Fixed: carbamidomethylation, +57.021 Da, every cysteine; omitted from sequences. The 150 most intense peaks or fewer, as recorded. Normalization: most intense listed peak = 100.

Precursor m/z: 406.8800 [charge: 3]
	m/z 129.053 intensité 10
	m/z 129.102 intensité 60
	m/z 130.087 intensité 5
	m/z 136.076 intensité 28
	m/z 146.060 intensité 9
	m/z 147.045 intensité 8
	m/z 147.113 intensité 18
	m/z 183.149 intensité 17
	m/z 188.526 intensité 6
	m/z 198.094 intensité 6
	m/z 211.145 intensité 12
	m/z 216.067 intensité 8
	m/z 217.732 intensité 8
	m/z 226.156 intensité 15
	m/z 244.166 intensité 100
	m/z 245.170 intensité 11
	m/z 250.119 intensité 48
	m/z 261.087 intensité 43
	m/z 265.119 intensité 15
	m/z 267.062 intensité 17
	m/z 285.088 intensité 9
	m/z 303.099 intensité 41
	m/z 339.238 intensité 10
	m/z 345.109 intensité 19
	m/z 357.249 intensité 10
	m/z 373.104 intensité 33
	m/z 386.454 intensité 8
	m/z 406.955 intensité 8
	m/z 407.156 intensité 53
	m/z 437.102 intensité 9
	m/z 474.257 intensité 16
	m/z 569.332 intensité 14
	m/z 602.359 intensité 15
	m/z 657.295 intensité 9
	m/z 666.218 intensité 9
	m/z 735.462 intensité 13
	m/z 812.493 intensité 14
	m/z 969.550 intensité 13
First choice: NYEPLKTQ(deam)PK
Match confidence: 90%
PTMs: deamidation on Q8
Monoisotopic mass: 1217.6292 Da
Cleavages seen: 5 of 9
Protein's organism: Homo sapiens
Measured neutral mass: 1217.618 Da
Order not fixed by the main ion series: N1-E3, P4-L5, T7-Q8
Annotation:
y1-H2O	129.102
y1-NH3	130.087
immonium Y	136.076
y1	147.113
int. PL-CO	183.149
int. PL	211.145
y2-H2O	226.156
y2	244.166
y2 13C	245.170
a2	250.119
b2-NH3	261.087
int. PLK	339.238
y4	474.257
int. PLKTQ(deam)	569.332
y5	602.359
y7	812.493

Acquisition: Derived from Homo sapiens. Proteolytic enzyme: trypsin. Fragmentation was carried out by HCD.